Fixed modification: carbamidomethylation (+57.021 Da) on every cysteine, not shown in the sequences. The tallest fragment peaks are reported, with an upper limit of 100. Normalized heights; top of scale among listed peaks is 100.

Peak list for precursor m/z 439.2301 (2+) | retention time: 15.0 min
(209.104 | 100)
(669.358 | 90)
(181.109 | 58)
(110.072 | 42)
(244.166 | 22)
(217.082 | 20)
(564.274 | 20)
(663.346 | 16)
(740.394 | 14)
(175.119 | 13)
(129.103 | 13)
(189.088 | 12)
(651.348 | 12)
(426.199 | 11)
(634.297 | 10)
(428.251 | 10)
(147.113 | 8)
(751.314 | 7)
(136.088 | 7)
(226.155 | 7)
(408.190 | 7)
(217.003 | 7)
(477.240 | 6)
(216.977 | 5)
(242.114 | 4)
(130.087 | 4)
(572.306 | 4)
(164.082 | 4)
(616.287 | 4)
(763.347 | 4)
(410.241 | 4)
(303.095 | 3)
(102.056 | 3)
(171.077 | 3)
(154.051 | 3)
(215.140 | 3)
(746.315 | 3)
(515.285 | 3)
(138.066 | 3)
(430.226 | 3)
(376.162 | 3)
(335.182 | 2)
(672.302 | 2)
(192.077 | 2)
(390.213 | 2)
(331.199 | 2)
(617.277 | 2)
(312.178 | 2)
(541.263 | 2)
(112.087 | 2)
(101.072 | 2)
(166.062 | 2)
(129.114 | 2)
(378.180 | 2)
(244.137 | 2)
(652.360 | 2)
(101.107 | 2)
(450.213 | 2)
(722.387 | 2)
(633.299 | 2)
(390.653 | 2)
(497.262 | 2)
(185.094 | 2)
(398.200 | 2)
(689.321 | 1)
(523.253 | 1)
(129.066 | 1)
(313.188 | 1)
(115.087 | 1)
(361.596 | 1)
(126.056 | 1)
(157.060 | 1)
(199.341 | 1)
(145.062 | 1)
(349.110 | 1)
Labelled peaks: 147.113: y1 +K; 244.166: y2 +P; 331.199: y3 +S; 428.251: y4 +P; 515.285: y5 +S; 572.306: y6 +G; 669.358: y7 +P; 335.182: y7++; 740.394: y8 +A; 209.104: b2 +HA; 450.213: b5 +PGS; 634.297: b7 +PS; 129.103: y1-H2O; 130.087: y1-NH3; 226.155: y2-H2O; 313.188: y3-H2O; 410.241: y4-H2O; 651.348: y7-H2O; 722.387: y8-H2O; 616.287: b7-H2O; 181.109: a2; 430.226: parent-H2O++; 145.062: GS internal; 185.094: SP internal; 242.114: PGS internal; 426.199: PGSPS internal; 523.253: PGSPSP internal; 101.107: imm K; 110.072: imm H
First choice: HAPGSPSPK
Est. probability: 99%
Theoretical neutral mass: 876.4454 Da
Mass error: +0.3 ppm
Explained intensity: 69%
Protein match: Ankyrin-2 (ANK2, Q01484)
Species: Homo sapiens
Stretches of unproven order: none

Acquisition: Sampled organism(s): Homo sapiens. Conditions of this sample: material: brain tissue; clinical group: idiopathic Parkinson's disease. Digestion protease: trypsin. Spectra from Q Exactive HF, fragmentation method HCD.